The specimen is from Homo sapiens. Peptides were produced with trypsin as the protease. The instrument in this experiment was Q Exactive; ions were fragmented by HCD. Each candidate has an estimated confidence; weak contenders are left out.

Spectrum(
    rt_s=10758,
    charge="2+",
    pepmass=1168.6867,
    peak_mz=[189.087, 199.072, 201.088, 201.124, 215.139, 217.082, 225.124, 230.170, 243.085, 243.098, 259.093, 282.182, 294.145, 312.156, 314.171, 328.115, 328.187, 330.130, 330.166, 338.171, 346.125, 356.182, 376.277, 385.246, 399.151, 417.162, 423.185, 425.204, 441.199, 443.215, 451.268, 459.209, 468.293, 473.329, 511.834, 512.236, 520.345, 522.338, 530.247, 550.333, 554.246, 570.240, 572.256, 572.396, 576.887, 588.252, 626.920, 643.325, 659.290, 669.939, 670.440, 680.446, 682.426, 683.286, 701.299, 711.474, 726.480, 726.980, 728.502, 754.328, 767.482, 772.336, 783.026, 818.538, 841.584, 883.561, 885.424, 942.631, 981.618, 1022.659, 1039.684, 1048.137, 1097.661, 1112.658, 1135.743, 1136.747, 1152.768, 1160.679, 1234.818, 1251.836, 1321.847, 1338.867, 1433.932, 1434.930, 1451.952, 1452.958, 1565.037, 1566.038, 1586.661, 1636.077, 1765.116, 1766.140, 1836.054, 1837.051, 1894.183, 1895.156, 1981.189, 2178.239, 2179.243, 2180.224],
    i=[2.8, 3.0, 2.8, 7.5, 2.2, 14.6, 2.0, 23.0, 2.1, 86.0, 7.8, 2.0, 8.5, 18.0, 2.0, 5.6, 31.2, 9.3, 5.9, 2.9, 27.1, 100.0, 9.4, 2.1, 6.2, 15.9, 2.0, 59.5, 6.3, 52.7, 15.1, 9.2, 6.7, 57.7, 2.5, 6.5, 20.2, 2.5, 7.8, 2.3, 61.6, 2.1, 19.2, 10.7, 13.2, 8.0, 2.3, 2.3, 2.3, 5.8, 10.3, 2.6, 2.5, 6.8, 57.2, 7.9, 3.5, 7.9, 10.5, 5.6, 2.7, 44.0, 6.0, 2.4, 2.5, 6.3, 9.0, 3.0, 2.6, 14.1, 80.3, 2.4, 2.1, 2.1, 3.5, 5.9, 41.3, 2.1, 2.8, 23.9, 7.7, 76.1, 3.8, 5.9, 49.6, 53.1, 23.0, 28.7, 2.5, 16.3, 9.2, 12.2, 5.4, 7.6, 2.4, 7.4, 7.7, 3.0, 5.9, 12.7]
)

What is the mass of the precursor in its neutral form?
Taking the proton mass 1.00728 off the m/z and then multiplying by 2 gives 2335.359 Da.

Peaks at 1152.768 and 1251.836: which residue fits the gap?
Peak-to-peak difference 99.068; matches valine (V), residue mass 99.068.

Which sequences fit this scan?
  [+42.0106]-AELSEEALLSVLPTIRVPK[+229.1629] - very high

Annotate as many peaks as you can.
356.182 → b(3)
243.098 → b(2)
1039.684 → y(7)
1338.867 → y(10)
554.246 → b(5)-H2O
425.204 → b(4)-H2O
473.329 → y(2)
701.299 → b(6)
1452.958 → y(11) isotope
443.215 → b(4)
1451.952 → y(11)
772.336 → b(7)
1152.768 → y(8)
328.187 → a(3)
1566.038 → y(12) isotope
346.125 → internal-SEE
1251.836 → y(9)
1565.037 → y(12)
230.170 → whole tag
572.256 → b(5)
312.156 → internal-ELS-H2O
1636.077 → y(13)
417.162 → internal-SEEA
217.082 → internal-SE
1022.659 → y(7)-NH3
572.396 → y(3)
728.502 → y(4)
376.277 → y(1)
330.130 → internal-EEA
459.209 → internal-ELSE
1765.116 → y(14)
885.424 → b(8)
711.474 → y(4)-NH3
259.093 → internal-EE
1981.189 → y(16)
1321.847 → y(10)-NH3
201.124 → internal-LS
683.286 → b(6)-H2O
468.293 → internal-PTIR
783.026 → y(12)++
1434.930 → y(11)-NH3
330.166 → internal-ELS
669.939 → y(10)++
754.328 → b(7)-H2O
328.115 → internal-SEE-H2O
1433.932 → y(11)-H2O
726.480 → y(11)++
1135.743 → y(8)-NH3
942.631 → y(6)
199.072 → internal-SE-H2O
338.171 → b(3)-H2O
201.088 → internal-EA
1234.818 → y(9)-NH3
189.087 → internal-SE-CO
841.584 → y(5)
818.538 → y(13)++
215.139 → internal-TI
385.246 → internal-ALLS
314.171 → internal-EAL